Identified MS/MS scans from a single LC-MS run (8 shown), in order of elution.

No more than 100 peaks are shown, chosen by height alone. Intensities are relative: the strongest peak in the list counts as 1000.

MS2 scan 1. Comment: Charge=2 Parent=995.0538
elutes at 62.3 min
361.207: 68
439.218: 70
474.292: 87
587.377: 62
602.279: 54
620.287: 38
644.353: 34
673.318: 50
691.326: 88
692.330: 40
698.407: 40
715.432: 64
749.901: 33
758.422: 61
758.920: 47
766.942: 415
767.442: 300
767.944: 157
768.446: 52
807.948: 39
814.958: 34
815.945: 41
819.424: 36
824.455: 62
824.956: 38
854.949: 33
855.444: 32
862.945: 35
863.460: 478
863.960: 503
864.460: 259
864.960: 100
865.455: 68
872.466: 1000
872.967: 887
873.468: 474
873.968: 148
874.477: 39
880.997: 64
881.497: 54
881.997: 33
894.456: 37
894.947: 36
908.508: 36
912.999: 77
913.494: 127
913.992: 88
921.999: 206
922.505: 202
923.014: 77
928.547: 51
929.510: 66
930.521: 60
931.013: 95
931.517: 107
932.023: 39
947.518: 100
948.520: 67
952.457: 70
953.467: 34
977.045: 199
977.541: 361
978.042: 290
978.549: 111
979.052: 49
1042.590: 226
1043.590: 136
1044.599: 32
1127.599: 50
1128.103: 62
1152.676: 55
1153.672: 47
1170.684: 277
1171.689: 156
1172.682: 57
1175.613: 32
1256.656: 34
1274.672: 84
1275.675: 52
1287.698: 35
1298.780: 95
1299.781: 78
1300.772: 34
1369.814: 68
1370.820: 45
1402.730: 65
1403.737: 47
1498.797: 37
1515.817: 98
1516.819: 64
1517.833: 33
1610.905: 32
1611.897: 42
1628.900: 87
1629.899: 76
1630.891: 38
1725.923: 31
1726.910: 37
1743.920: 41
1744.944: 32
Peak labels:
mz,ion
361.207,y3
474.292,y4
587.377,y5
715.432,y6
928.547,y8
1042.590,y9
1170.684,y10
1298.780,y11
1369.814,y12
766.942,y13^2
824.455,y14^2
880.997,y15^2
620.287,b5
691.326,b6
819.424,b7
947.518,b8
1175.613,b10
1274.672,b11
1402.730,b12
1515.817,b13
1628.900,b14
814.958,b14^2
1743.920,b15
872.466,b15^2
921.999,b16^2
698.407,y6-17
1152.676,y10-18
815.945,y14-17^2
439.218,b4-18
602.279,b5-18
673.318,b6-18
929.510,b8-18
1256.656,b11-18
1498.797,b13-17
749.901,b13-17^2
1610.905,b14-18
1725.923,b15-18
1726.910,b15-17
863.460,b15-18^2
912.999,b16-18^2
913.494,b16-17^2
692.330,b6 13C
767.442,y13^2 13C
767.944,y13^2 13C2
768.446,y13^2 13C3
824.956,y14^2 13C
863.960,b15-18^2 13C
864.460,b15-18^2 13C2
864.960,b15-18^2 13C3
872.967,b15^2 13C
873.468,b15^2 13C2
873.968,b15^2 13C3
881.497,y15^2 13C
881.997,y15^2 13C2
913.992,b16-17^2 13C
922.505,b16^2 13C
923.014,b16^2 13C2
930.521,b8-18 13C
948.520,b8 13C
1043.590,y9 13C
1044.599,y9 13C2
1153.672,y10-18 13C
1171.689,y10 13C
1275.675,b11 13C
1299.781,y11 13C
1370.820,y12 13C
1403.737,b12 13C
1516.819,b13 13C
1517.833,b13 13C2
1611.897,b14-18 13C
1629.899,b14 13C
1630.891,b14 13C2
Potential peptides:
1) EVLDYAKKNNVQIIDVK - confident, 99%
Formula: C89H149N23O28
Precursor mass error: -0.6 ppm
Share of listed intensity explained: 81%
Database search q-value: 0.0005

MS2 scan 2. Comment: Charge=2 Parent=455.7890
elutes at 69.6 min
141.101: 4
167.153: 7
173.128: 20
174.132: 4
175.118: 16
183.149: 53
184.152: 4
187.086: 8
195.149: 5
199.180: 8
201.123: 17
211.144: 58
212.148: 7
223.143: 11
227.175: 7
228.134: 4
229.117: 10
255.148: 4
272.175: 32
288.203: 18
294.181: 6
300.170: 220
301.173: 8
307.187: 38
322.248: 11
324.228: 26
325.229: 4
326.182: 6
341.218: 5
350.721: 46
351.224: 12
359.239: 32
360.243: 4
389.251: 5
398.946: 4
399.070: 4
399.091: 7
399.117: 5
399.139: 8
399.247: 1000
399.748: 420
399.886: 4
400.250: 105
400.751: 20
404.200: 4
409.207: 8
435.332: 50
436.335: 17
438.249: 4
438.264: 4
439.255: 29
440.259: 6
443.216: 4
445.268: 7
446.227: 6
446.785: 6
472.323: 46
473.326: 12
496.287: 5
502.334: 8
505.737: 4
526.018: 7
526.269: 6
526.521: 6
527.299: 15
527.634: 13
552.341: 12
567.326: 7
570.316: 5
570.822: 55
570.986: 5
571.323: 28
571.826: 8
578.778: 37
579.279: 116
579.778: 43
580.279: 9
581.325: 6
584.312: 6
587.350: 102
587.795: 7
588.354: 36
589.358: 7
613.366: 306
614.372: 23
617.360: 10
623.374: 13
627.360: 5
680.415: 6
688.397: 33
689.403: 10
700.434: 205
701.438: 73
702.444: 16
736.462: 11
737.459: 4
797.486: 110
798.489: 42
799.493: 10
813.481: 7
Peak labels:
mz,ion
175.118,y1
288.203,y2
359.239,y3
472.323,y4
587.350,y5
294.181,y5^2
700.434,y6
350.721,y6^2
797.486,y7
399.247,y7^2
211.144,b2
324.228,b3
439.255,b4
552.341,b5
623.374,b6
736.462,b7
183.149,a2
446.785,precursor-18^2
201.123,internal-ID-28
229.117,internal-ID
184.152,a2 13C
212.148,b2 13C
325.229,b3 13C
351.224,y6^2 13C
360.243,y3 13C
399.748,y7^2 13C
400.250,y7^2 13C2
400.751,y7^2 13C3
440.259,b4 13C
473.326,y4 13C
588.354,y5 13C
589.358,y5 13C2
701.438,y6 13C
702.444,y6 13C2
737.459,b7 13C
798.489,y7 13C
799.493,y7 13C2
Potential peptides:
1) IPIDLAIR - confident, 99%
Formula: C42H75N11O11
Precursor mass error: -1.4 ppm
Share of listed intensity explained: 66%
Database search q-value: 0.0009

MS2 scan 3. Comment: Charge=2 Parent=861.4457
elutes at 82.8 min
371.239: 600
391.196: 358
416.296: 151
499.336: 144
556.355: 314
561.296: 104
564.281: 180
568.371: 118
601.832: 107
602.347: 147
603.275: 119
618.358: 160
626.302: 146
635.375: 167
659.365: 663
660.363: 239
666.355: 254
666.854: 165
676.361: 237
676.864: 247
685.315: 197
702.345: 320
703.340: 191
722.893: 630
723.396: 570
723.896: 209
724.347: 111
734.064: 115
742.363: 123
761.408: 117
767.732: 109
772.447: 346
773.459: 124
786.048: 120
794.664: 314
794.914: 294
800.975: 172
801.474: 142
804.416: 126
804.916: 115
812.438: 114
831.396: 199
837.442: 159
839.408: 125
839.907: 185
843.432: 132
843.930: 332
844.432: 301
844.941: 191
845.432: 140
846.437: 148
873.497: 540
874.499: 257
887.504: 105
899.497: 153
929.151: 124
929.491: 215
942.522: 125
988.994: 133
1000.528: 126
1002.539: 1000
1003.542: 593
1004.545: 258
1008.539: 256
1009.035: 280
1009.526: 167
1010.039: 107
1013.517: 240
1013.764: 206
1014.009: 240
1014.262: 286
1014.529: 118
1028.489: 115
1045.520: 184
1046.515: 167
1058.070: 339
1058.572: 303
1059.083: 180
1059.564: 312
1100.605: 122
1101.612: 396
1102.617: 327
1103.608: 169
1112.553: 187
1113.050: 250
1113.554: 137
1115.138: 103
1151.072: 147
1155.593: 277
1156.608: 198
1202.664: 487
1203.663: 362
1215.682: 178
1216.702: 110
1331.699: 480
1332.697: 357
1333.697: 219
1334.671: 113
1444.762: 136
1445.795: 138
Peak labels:
mz,ion
371.239,y3
499.336,y4
556.355,y5
659.365,y6
772.447,y7
873.497,y8
1002.539,y9
1101.612,y10
1202.664,y11
601.832,y11^2
1331.699,y12
666.355,y12^2
1444.762,y13
722.893,y13^2
804.416,y14^2
391.196,b3
603.275,b5-18
702.345,b6-18
831.396,b7-18
1045.520,b9-18
660.363,y6 13C
666.854,y12^2 13C
723.396,y13^2 13C
723.896,y13^2 13C2
804.916,y14^2 13C
874.499,y8 13C
1003.542,y9 13C
1004.545,y9 13C2
1046.515,b9-18 13C
1102.617,y10 13C
1203.663,y11 13C
1332.697,y12 13C
1333.697,y12 13C2
Potential peptides:
1) NYIETVETLCGKPVR - confident, 99%
Formula: C75H124N20O24S
Precursor mass error: -2.9 ppm
Share of listed intensity explained: 49%
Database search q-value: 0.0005

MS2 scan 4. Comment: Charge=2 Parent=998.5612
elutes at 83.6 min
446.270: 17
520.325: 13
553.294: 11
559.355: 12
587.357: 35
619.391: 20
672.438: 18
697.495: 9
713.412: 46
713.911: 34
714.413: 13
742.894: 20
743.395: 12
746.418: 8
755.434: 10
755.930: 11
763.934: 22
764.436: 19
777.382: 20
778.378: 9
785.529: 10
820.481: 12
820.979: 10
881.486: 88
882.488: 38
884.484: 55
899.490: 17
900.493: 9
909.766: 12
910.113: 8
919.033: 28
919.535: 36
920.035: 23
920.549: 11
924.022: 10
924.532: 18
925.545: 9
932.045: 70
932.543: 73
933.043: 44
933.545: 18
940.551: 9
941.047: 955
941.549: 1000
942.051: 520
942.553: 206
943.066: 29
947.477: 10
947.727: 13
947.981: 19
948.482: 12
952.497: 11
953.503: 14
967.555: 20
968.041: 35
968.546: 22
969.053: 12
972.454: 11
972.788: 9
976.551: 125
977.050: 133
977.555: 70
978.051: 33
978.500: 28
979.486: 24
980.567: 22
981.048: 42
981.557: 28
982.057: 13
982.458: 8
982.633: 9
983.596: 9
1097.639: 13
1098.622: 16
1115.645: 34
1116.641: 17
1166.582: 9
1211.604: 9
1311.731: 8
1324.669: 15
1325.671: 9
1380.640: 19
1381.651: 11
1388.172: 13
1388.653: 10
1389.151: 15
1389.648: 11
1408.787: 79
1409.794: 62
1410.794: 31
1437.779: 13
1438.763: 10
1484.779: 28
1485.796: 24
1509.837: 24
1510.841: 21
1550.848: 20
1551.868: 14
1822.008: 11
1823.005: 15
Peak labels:
mz,ion
446.270,y4
559.355,y5
672.438,y6
785.529,y7
1115.645,y10
713.412,y13^2
763.934,y14^2
820.481,y15^2
941.047,y18^2
881.486,b9
1211.604,b12
1324.669,b13
1437.779,b14
1550.848,b15
1822.008,b18
983.596,y9-17
1097.639,y10-18
1098.622,y10-17
1311.731,y12-17
1408.787,y13-17
1509.837,y14-17
755.434,y14-17^2
932.045,y18-18^2
553.294,b6-18
978.500,b10-18
979.486,b10-17
713.911,y13^2 13C
714.413,y13^2 13C2
755.930,y14-17^2 13C
764.436,y14^2 13C
820.979,y15^2 13C
882.488,b9 13C
932.543,y18-18^2 13C
933.043,y18-18^2 13C2
933.545,y18-18^2 13C3
941.549,y18^2 13C
942.051,y18^2 13C2
942.553,y18^2 13C3
1116.641,y10 13C
1325.671,b13 13C
1409.794,y13-17 13C
1410.794,y13-17 13C2
1510.841,y14-17 13C
1823.005,b18 13C
Potential peptides:
1) DGALLTPGRDSQILLGITR - confident, 99%
Formula: C86H150N26O28
Precursor mass error: -1.7 ppm
Share of listed intensity explained: 75%
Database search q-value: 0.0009

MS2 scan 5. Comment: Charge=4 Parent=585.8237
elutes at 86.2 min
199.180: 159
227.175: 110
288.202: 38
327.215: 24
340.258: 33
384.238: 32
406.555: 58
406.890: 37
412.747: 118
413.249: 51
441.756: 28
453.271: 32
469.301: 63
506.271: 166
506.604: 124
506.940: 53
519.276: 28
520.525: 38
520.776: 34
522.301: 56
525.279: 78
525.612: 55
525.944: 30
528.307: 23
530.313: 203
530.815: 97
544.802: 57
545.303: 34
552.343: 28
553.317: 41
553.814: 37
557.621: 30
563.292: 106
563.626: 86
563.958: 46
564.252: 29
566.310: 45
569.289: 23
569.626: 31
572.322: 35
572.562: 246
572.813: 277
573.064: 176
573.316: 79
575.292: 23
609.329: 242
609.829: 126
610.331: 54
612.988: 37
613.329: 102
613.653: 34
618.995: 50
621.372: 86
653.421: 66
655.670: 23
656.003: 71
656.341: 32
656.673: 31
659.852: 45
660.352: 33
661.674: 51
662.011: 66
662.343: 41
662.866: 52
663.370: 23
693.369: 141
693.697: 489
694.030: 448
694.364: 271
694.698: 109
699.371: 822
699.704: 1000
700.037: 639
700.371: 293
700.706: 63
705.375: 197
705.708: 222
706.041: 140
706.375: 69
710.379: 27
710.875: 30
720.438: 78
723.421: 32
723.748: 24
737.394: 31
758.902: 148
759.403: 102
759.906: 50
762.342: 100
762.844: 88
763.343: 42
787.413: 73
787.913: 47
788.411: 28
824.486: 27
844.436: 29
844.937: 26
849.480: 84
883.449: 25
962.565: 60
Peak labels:
mz,ion
609.329,y10^2
406.555,y10^3
659.852,y11^2
710.379,y12^2
758.902,y13^2
506.271,y13^3
787.413,y14^2
525.279,y14^3
844.436,y15^2
563.292,y15^3
705.375,y19^3
227.175,b2
340.258,b3
469.301,b4
653.421,b6
824.486,b8
199.180,a2
406.890,y10^3 13C
506.604,y13^3 13C
506.940,y13^3 13C2
525.612,y14^3 13C
525.944,y14^3 13C2
563.626,y15^3 13C
563.958,y15^3 13C2
609.829,y10^2 13C
610.331,y10^2 13C2
660.352,y11^2 13C
705.708,y19^3 13C
706.041,y19^3 13C2
706.375,y19^3 13C3
710.875,y12^2 13C
759.403,y13^2 13C
759.906,y13^2 13C2
787.913,y14^2 13C
788.411,y14^2 13C2
844.937,y15^2 13C
Potential peptides:
1) IILELANGPTTPEADEILFKR - fairly confident, 90%
Formula: C106H174N26O33
Precursor mass error: -3.4 ppm
Share of listed intensity explained: 28%
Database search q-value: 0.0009

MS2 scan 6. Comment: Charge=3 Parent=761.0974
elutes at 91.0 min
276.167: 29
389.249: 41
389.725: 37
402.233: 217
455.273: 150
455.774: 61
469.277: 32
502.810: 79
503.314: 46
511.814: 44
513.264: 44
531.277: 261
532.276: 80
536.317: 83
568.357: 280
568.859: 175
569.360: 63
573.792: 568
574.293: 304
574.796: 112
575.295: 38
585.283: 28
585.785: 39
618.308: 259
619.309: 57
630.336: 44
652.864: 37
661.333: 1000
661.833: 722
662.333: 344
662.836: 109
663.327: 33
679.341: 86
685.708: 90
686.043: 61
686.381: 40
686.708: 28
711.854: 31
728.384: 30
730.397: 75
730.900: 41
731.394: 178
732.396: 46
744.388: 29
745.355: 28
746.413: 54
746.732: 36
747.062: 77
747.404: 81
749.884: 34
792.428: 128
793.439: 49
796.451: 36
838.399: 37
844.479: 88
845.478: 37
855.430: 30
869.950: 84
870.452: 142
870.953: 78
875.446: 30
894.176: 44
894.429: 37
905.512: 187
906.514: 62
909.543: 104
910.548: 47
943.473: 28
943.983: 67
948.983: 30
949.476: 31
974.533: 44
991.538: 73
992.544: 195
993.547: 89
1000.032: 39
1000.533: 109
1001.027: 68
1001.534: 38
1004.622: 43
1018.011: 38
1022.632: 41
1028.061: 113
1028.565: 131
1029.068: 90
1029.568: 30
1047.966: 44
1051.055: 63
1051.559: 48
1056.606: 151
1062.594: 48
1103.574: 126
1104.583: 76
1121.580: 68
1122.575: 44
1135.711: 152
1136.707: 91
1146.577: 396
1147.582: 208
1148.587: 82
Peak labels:
mz,ion
276.167,y5^2
1146.577,y11
573.792,y11^2
630.336,y12^2
730.397,y14^2
1028.061,y21^2
685.708,y21^3
909.543,b10
1022.632,b11
1135.711,b12
1004.622,b11-18
574.293,y11^2 13C
574.796,y11^2 13C2
575.295,y11^2 13C3
686.043,y21^3 13C
686.381,y21^3 13C2
730.900,y14^2 13C
910.548,b10 13C
1028.565,y21^2 13C
1029.068,y21^2 13C2
1029.568,y21^2 13C3
1136.707,b12 13C
1147.582,y11 13C
1148.587,y11 13C2
Potential peptides:
1) ILPVSAAAVSLLPPENASGTFVK - fairly confident, 90%
Formula: C105H173N25O31
Precursor mass error: -1.1 ppm
Share of listed intensity explained: 28%
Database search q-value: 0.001

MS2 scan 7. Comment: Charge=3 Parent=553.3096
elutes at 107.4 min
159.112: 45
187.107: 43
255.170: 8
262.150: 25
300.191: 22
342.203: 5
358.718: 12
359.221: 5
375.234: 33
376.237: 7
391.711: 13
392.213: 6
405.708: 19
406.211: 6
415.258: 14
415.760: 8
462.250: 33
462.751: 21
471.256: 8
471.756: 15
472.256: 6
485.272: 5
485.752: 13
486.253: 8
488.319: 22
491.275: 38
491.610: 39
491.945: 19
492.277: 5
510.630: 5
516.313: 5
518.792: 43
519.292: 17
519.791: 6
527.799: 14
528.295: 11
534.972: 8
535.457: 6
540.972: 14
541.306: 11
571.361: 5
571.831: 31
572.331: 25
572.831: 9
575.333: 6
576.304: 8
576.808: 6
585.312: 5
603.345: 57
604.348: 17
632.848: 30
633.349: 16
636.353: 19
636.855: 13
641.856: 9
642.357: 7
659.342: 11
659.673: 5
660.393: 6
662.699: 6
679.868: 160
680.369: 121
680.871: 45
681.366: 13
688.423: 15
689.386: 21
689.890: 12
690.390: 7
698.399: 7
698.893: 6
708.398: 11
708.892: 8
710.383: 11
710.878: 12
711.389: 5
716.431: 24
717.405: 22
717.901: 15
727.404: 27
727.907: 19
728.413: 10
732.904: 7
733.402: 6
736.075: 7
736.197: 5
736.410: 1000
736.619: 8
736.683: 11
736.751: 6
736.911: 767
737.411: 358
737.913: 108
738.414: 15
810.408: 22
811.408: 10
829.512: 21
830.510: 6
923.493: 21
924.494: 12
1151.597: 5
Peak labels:
mz,ion
575.333,y5
688.423,y6
571.831,y10^2
636.353,y11^2
679.868,y12^2
736.410,y13^2
491.275,y13^3
187.107,b2
300.191,b3
485.752,b9^2
727.404,y13-18^2
159.112,a2
486.253,b9^2 13C
491.610,y13^3 13C
491.945,y13^3 13C2
492.277,y13^3 13C3
572.331,y10^2 13C
572.831,y10^2 13C2
636.855,y11^2 13C
680.369,y12^2 13C
680.871,y12^2 13C2
681.366,y12^2 13C3
727.907,y13-18^2 13C
728.413,y13-18^2 13C2
Potential peptides:
1) SVLSEFHGIITDLVK - fairly confident, 90%
Formula: C76H124N18O23
Precursor mass error: -1.0 ppm
Share of listed intensity explained: 45%
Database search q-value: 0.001

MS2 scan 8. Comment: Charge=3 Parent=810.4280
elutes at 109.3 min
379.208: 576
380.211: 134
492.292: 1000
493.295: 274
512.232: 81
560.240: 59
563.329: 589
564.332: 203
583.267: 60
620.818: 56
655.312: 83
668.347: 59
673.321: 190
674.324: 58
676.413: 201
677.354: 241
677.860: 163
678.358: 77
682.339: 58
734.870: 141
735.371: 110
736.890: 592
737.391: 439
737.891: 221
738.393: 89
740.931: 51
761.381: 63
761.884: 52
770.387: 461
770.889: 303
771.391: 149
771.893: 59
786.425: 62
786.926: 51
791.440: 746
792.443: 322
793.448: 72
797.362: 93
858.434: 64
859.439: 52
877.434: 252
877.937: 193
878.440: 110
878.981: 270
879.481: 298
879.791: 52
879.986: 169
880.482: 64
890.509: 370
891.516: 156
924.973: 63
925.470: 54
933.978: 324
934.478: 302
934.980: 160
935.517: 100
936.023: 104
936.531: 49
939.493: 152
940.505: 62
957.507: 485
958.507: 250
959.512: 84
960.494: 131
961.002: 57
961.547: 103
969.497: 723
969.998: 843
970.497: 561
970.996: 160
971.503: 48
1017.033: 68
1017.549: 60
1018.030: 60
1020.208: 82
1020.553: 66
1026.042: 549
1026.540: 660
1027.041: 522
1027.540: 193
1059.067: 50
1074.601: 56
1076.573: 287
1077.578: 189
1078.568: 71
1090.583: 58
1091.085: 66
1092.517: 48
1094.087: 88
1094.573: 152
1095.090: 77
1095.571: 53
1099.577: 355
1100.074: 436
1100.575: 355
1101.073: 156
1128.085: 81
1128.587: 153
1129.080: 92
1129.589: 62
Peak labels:
mz,ion
379.208,y3
492.292,y4
563.329,y5
676.413,y6
791.440,y7
890.509,y8
961.547,y9
1076.573,y10
736.890,y14^2
786.425,y15^2
878.981,y17^2
935.517,y18^2
1094.087,y21^2
560.240,b5
673.321,b6
858.434,b8
957.507,b9
620.818,b12^2
677.354,b13^2
734.870,b14^2
770.387,b15^2
877.434,b17^2
933.978,b18^2
969.497,b19^2
1026.042,b20^2
1099.577,b21^2
1128.085,b22^2
655.312,b6-18
939.493,b9-18
668.347,b13-18^2
761.381,b15-18^2
924.973,b18-18^2
960.494,b19-18^2
1017.033,b20-18^2
512.232,internal-PEGID
583.267,internal-PEGIDA
380.211,y3 13C
493.295,y4 13C
564.332,y5 13C
674.324,b6 13C
677.860,b13^2 13C
678.358,b13^2 13C2
735.371,b14^2 13C
737.391,y14^2 13C
737.891,y14^2 13C2
738.393,y14^2 13C3
761.884,b15-18^2 13C
770.889,b15^2 13C
771.391,b15^2 13C2
771.893,b15^2 13C3
786.926,y15^2 13C
792.443,y7 13C
793.448,y7 13C2
859.439,b8 13C
877.937,b17^2 13C
878.440,b17^2 13C2
879.481,y17^2 13C
879.986,y17^2 13C2
880.482,y17^2 13C3
891.516,y8 13C
925.470,b18-18^2 13C
934.478,b18^2 13C
934.980,b18^2 13C2
936.023,y18^2 13C
936.531,y18^2 13C2
958.507,b9 13C
959.512,b9 13C2
961.002,b19-18^2 13C
969.998,b19^2 13C
970.497,b19^2 13C2
970.996,b19^2 13C3
1026.540,b20^2 13C
1027.041,b20^2 13C2
1027.540,b20^2 13C3
1077.578,y10 13C
1100.074,b21^2 13C
1100.575,b21^2 13C2
1101.073,b21^2 13C3
1128.587,b22^2 13C
1129.080,b22^2 13C2
1129.589,b22^2 13C3
Potential peptides:
1) EIADMIGKVPEGIDAVDIALFGR - confident, 99%
Formula: C108H177N27O34S
Precursor mass error: -2.1 ppm
Share of listed intensity explained: 94%
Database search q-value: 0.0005

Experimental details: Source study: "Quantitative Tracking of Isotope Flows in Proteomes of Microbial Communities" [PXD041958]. The sample: organism: acid mine drainage microbial community; material: biofilm; time: time point 0; setting: laboratory bioreactor, 40 °C, aerobic. Enzymatic digestion was performed using trypsin. Peptides were fragmented with CID and the spectra were recorded on LTQ Orbitrap Velos.